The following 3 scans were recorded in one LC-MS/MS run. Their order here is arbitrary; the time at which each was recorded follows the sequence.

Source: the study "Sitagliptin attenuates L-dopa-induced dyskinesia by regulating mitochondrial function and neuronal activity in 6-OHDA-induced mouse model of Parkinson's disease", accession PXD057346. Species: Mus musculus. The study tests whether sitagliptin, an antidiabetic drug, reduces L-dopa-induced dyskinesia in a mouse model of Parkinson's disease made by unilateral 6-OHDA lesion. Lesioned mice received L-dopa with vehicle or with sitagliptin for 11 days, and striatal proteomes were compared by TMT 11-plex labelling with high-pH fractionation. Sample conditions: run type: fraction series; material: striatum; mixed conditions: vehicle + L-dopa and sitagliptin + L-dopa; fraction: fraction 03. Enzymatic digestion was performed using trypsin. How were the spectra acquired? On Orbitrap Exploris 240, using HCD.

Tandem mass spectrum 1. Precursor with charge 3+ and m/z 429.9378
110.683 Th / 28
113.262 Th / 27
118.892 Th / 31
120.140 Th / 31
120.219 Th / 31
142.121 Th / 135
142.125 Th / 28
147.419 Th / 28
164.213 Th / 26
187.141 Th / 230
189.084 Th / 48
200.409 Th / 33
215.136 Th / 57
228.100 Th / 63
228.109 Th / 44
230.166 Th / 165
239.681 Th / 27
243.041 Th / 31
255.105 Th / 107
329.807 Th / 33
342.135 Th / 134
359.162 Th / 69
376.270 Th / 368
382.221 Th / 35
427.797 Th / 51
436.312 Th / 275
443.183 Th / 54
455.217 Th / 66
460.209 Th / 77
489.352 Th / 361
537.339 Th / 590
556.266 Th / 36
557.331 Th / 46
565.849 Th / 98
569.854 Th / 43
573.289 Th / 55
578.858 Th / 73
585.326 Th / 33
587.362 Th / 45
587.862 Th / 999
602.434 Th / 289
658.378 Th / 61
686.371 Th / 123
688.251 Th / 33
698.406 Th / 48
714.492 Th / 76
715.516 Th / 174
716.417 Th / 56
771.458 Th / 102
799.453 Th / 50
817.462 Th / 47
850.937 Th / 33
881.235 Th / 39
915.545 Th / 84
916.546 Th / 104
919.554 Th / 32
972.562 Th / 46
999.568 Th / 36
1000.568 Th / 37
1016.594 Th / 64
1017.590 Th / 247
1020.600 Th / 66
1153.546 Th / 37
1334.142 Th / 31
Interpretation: ITSDRLLIK(tmt) 0.99
Explained peaks: 587.862 y8^2; 537.339 y7^2; 376.270 y1; 489.352 y2; 602.434 y3; 436.312 y5^2; 187.141 a2; 715.516 y4; 230.166 whole tag; 686.371 b6; 771.458 a7; 460.209 int. TSDR; 578.858 y8-18^2; 359.162 int. SDR; 658.378 a6; 215.136 b2; 573.289 b5; 427.797 y5-17^2; 799.453 b7; 189.084 int. TS; 556.266 b5-17
Elution time: 40.0 minutes

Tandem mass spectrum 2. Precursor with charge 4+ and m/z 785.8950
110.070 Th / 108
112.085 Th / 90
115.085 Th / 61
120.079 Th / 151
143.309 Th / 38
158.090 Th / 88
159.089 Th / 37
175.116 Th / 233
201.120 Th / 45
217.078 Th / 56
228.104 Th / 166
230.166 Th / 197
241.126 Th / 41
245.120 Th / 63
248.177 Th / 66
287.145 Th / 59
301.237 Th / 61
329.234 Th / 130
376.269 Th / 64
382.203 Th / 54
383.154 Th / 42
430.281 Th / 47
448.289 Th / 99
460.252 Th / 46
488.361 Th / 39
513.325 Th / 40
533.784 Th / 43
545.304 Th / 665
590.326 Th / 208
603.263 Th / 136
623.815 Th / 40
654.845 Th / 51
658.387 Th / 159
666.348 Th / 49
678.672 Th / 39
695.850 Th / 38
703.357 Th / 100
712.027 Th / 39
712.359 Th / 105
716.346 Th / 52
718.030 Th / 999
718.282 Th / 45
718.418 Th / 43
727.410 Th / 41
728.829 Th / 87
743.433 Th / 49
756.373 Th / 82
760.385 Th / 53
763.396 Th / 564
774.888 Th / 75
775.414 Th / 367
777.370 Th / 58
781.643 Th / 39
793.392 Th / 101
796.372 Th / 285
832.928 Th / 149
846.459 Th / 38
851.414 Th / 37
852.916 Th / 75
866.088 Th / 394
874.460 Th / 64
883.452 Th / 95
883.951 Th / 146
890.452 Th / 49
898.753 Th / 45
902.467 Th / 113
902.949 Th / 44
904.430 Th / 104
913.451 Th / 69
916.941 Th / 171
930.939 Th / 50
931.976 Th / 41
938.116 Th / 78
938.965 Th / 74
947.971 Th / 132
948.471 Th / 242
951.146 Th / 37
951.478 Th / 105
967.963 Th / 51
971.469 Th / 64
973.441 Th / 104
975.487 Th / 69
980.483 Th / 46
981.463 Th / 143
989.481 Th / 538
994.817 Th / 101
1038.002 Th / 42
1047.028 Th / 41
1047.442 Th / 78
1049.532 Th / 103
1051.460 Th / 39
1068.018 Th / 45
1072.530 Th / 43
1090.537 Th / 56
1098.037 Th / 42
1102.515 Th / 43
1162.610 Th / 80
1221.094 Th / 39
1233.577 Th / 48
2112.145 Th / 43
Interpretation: (tmt)-VTN(deam)LSEDTRETDLQELFRPFGSISR 0.99
Explained peaks: 718.030 y18^3; 545.304 b3; 763.396 y7; 989.481 b7; 866.088 y22^3; 775.414 y13^2; 796.372 b12^2; 948.471 y16^2 13C; 175.116 y1; 590.326 y10^2; 230.166 whole tag; 916.941 b14^2; 658.387 b4; 120.079 imm F; 832.928 y14^2; 883.951 y15^2 13C; 981.463 b15^2; 947.971 y16^2; 329.234 b1; 902.467 y8-17; 904.430 y23^3; 1049.532 y9-17; 793.392 b18^3; 883.452 y15^2; 112.085 imm R-17; 158.090 y1-17; 756.373 y19^3; 1162.610 y10-17; 938.116 y24^3; 852.916 b13^2; 938.965 y16-18^2; 971.469 b7-18; 874.460 b6; 245.120 y2-17; 301.237 a1; 1090.537 b8; 217.078 int. TN(deam); 382.203 y7^2; 654.845 y11^2; 666.348 y6; 1233.577 y21-17^2; 430.281 b2; 460.252 y8^2; 201.120 int. LS; 533.784 y9^2; 1038.002 b16^2; 727.410 b5-18; 623.815 b9^2; 781.643 parent-17^4; 846.459 a6
Elution time: 98.1 minutes

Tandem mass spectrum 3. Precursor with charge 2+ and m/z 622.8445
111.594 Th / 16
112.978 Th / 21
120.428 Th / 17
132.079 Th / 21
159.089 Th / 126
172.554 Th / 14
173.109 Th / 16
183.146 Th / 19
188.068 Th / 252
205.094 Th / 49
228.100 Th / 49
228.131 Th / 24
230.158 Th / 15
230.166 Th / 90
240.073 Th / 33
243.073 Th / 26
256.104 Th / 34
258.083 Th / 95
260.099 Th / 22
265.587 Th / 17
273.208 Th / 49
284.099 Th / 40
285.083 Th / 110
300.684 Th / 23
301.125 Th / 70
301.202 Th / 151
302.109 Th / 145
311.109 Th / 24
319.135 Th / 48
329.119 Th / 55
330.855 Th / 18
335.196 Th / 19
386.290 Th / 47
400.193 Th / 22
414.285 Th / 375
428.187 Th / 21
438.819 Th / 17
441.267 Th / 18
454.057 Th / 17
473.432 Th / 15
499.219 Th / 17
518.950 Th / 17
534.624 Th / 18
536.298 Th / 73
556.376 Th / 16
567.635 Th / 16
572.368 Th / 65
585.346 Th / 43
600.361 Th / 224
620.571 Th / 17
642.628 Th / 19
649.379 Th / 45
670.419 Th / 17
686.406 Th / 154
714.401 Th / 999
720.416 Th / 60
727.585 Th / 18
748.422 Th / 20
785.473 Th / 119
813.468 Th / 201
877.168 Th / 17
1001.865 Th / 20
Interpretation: (tmt)-AIWNVINW 0.99
Explained peaks: 714.401 b4; 414.285 b2; 600.361 b3; 813.468 b5; 686.406 a4; 301.202 b1; 302.109 y2-17; 159.089 imm W; 785.473 a5; 230.166 whole tag; 301.125 y2-18; 572.368 a3; 273.208 a1; 205.094 y1; 319.135 y2; 386.290 a2; 228.131 int. IN; 400.193 int. WNV
Elution time: 120.7 minutes